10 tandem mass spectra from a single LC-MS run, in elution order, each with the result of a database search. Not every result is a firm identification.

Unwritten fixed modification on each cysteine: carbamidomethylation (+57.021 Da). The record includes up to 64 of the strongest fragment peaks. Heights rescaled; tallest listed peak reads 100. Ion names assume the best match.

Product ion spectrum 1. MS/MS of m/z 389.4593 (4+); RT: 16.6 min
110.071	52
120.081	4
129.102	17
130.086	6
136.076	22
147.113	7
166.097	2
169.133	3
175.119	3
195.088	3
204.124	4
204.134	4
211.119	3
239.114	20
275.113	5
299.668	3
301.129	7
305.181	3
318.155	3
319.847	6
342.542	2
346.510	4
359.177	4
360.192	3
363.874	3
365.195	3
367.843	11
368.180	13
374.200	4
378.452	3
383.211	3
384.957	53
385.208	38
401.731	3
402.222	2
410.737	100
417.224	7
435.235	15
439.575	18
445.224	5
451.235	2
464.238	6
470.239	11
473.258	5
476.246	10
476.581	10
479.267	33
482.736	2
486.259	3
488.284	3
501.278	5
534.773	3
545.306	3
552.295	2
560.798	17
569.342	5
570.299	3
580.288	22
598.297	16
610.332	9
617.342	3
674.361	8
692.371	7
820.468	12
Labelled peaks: 147.113: y1 | 204.134: y2 | 305.181: y3 | 820.468: y7 | 410.737: y7^2+ | 479.267: y8^2+ | 319.847: y8^3+ | 560.798: y9^2+ | 374.200: y9^3+ | 610.332: y10^2+ | 439.575: y11^3+ | 473.258: y12^3+ | 239.114: b2 | 435.235: b4 | 598.297: b5 | 368.180: b6^2+ | 451.235: b11^3+ | 470.239: b12^3+ | 129.102: y1-H2O | 130.086: y1-NH3 | 401.731: y7-H2O^2+ | 402.222: y7-NH3^2+ | 318.155: b3-H2O | 417.224: b4-H2O | 580.288: b5-H2O | 359.177: b6-H2O^2+ | 211.119: a2 | 570.299: a5 | 384.957: prec-H2O^4+ | 385.208: prec-NH3^4+ | 301.129: YH internal | 360.192: PVY internal | 617.342: PRVYT internal | 674.361: PRVYTG internal | 110.071: imm. H | 136.076: imm. Y
Rank 1: HTPVYHPRVYTGK
P(correct): 0.99

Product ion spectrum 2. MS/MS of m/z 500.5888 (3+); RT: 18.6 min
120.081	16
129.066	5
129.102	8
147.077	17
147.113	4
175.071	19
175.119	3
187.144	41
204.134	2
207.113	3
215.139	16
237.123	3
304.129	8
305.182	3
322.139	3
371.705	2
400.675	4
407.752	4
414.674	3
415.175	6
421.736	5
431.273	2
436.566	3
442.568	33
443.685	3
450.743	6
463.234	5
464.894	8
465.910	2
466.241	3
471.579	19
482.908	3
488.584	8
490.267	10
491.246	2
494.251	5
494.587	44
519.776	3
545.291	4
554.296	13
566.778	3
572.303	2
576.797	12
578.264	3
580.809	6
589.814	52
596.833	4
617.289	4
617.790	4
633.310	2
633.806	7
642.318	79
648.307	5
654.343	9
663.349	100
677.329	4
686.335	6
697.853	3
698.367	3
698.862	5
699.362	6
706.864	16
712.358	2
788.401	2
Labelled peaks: 147.113: y1 | 204.134: y2 | 305.182: y3 | 421.736: y7^2+ | 490.267: y8^2+ | 554.296: y9^2+ | 589.814: y10^2+ | 663.349: y11^2+ | 442.568: y11^3+ | 706.864: y12^2+ | 471.579: y12^3+ | 175.071: b2 | 322.139: b3 | 677.329: b12^2+ | 129.102: y1-H2O | 545.291: y9-H2O^2+ | 580.809: y10-H2O^2+ | 654.343: y11-H2O^2+ | 697.853: y12-H2O^2+ | 304.129: b3-H2O | 147.077: a2 | 494.587: prec-H2O^3+ | 120.081: imm. F
Rank 1: SSFAQHMRIHTGK
P(correct): 0.99

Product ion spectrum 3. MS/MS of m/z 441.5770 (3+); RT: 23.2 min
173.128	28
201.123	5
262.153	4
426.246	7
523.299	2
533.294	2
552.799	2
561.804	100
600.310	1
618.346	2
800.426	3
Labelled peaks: 426.246: y4 | 523.299: y5 | 262.153: y5^2+ | 533.294: y10^2+ | 561.804: y11^2+ | 618.346: y12^2+ | 201.123: b2 | 800.426: b8 | 552.799: y11-H2O^2+ | 173.128: a2
Rank 1: SIGLRGESPPGPR
P(correct): 0.90

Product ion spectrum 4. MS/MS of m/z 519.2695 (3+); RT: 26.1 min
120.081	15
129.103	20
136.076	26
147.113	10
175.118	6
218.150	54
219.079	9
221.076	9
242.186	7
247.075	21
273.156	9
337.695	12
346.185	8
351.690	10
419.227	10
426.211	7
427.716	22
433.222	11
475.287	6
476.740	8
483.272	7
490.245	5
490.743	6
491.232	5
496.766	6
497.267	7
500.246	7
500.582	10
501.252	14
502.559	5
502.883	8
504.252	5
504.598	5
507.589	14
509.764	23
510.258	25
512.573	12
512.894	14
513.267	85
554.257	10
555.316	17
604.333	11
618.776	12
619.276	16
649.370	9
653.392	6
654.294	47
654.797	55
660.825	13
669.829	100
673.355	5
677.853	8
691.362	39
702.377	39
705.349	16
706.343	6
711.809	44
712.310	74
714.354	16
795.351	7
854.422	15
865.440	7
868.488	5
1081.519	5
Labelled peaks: 147.113: y1 | 218.150: y2 | 475.287: y4 | 604.333: y5 | 691.362: y6 | 346.185: y6^2+ | 854.422: y7 | 427.716: y7^2+ | 501.252: y8^2+ | 702.377: b6 | 351.690: b6^2+ | 865.440: b7 | 433.222: b7^2+ | 476.740: b8^2+ | 1081.519: b9 | 669.829: b11^2+ | 705.349: b12^2+ | 129.103: y1-H2O | 673.355: y6-H2O | 660.825: b11-H2O^2+ | 513.267: prec-H2O^3+ | 120.081: imm. F | 136.076: imm. Y
Rank 1: GMRPLFYSEKEAK
P(correct): 0.99

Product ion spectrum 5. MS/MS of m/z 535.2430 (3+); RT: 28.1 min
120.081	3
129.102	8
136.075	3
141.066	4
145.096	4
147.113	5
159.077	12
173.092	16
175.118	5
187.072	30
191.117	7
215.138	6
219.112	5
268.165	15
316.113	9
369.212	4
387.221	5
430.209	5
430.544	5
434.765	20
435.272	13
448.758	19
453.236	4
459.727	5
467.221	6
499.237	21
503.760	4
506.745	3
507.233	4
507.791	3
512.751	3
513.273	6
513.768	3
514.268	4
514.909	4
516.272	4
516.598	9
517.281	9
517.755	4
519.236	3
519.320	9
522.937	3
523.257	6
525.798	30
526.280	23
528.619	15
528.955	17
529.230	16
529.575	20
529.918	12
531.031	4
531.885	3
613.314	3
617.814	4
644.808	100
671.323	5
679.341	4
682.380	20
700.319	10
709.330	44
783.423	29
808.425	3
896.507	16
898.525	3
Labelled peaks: 147.113: y1 | 459.727: y7^2+ | 516.272: y8^2+ | 644.808: y10^2+ | 430.209: y10^3+ | 709.330: y11^2+ | 187.072: b2 | 316.113: b3 | 129.102: y1-H2O | 700.319: y11-H2O^2+ | 159.077: a2 | 529.575: prec-NH3^3+ | 430.544: y10^3+ iso1
Rank 1: GEEPCLDRWGQEK
P(correct): 0.90

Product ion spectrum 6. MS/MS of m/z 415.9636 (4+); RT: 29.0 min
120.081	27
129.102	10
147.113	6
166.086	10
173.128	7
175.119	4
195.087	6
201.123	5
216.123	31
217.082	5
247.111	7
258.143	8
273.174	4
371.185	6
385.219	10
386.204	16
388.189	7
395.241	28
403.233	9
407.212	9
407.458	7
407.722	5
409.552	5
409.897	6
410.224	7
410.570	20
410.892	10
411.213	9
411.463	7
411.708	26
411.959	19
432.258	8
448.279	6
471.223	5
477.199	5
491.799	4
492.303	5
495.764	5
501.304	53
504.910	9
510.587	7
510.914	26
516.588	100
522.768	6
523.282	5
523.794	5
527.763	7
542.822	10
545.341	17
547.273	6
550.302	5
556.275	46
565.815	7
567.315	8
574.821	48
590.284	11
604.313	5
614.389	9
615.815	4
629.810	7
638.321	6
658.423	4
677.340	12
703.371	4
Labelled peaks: 147.113: y1 | 403.233: y3 | 550.302: y4 | 677.340: y10^2+ | 516.588: y12^3+ | 527.763: b8^2+ | 556.275: b9^2+ | 371.185: b9^3+ | 629.810: b10^2+ | 129.102: y1-H2O | 258.143: y2-NH3 | 385.219: y3-H2O | 386.204: y3-NH3 | 547.273: b9-H2O^2+ | 411.463: prec-H2O^4+ | 411.708: prec-NH3^4+ | 120.081: imm. F | 411.959: prec-NH3^4+ iso1
Rank 1: LGHFQRWEGFQQK
P(correct): 0.99

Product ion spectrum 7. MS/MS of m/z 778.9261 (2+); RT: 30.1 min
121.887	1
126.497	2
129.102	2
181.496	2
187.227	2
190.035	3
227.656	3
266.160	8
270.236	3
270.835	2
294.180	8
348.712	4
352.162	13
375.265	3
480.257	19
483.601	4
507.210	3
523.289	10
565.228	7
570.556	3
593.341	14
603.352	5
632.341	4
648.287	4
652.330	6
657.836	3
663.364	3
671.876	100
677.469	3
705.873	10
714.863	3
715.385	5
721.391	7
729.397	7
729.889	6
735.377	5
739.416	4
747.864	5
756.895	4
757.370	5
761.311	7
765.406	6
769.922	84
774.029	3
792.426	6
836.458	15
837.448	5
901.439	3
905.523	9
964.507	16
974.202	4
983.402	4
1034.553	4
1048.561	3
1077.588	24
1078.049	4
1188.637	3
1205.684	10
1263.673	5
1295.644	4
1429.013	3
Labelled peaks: 294.180: y2 | 523.289: y4 | 652.330: y5 | 765.406: y6 | 836.458: y7 | 964.507: y8 | 1077.588: y9 | 1205.684: y10 | 603.352: y10^2+ | 671.876: y11^2+ | 729.397: y12^2+ | 352.162: b3 | 480.257: b4 | 593.341: b5 | 721.391: b6 | 792.426: b7 | 905.523: b8 | 1034.553: b9 | 1263.673: b11 | 632.341: b11^2+ | 705.873: b12^2+ | 129.102: y1-H2O | 663.364: y11-NH3^2+ | 769.922: prec-H2O^2+ | 266.160: HK internal
Rank 1: VDHKLQALETQFK
P(correct): 0.99

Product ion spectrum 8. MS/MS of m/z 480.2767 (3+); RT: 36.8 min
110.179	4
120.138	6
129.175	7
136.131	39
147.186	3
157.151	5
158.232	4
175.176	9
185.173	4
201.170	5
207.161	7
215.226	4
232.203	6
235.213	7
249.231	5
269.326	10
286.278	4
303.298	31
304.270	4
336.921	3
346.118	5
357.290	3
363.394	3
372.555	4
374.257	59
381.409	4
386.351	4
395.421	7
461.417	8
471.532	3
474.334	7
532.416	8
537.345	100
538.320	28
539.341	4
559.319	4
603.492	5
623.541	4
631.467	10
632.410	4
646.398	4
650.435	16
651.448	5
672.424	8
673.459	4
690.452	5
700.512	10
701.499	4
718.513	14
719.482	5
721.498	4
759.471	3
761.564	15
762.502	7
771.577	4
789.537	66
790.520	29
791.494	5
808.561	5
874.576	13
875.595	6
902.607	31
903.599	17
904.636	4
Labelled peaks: none made
Rank 1: YRVLVSAIYAAGR
P(correct): 0.60

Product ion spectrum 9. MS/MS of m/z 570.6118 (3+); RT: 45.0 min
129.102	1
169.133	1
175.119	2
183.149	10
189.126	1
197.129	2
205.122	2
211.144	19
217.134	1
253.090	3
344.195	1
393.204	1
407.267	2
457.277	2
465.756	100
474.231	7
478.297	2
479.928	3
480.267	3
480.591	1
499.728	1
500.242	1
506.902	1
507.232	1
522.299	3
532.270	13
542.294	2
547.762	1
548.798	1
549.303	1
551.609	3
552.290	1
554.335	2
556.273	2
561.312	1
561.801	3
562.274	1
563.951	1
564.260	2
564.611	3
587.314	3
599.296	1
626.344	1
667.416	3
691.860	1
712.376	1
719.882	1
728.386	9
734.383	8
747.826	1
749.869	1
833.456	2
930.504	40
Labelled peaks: 175.119: y1 | 599.296: y4 | 712.376: y5 | 626.344: y9^2+ | 691.860: y10^2+ | 532.270: y12^3+ | 499.728: b8^2+ | 556.273: b9^2+ | 547.762: b9-NH3^2+ | 564.611: prec-H2O^3+
Rank 1: DPDMFRHVLNFYR
P(correct): 0.90

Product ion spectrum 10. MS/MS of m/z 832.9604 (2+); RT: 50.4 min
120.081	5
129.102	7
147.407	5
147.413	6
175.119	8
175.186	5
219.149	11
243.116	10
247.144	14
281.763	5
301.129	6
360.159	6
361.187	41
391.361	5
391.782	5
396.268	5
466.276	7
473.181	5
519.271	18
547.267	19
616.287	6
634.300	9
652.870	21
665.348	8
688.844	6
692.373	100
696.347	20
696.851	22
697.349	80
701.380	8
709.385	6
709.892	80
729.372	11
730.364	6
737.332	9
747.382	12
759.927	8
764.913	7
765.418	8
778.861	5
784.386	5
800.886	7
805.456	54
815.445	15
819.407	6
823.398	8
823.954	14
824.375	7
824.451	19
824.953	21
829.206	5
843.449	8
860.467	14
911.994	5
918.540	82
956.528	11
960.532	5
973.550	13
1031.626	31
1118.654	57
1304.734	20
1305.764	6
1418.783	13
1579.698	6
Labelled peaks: 175.119: y1 | 466.276: y3 | 692.373: y5 | 805.456: y6 | 918.540: y7 | 1031.626: y8 | 1118.654: y9 | 1304.734: y10 | 652.870: y10^2+ | 1418.783: y11 | 709.892: y11^2+ | 247.144: b2 | 361.187: b3 | 547.267: b4 | 634.300: b5 | 747.382: b6 | 860.467: b7 | 973.550: b8 | 701.380: y11-NH3^2+ | 616.287: b5-H2O | 729.372: b6-H2O | 956.528: b8-NH3 | 219.149: a2 | 519.271: a4 | 823.954: prec-H2O^2+ | 824.451: prec-NH3^2+ | 301.129: NW internal | 120.081: imm. F | 824.953: prec-NH3^2+ iso1
Rank 1: FVNWSILLPEKYR
P(correct): 0.99

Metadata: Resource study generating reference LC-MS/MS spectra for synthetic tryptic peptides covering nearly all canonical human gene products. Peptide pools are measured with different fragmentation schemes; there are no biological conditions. Sample details: run type: standard. Frag. method: HCD. Source: synthetic peptides.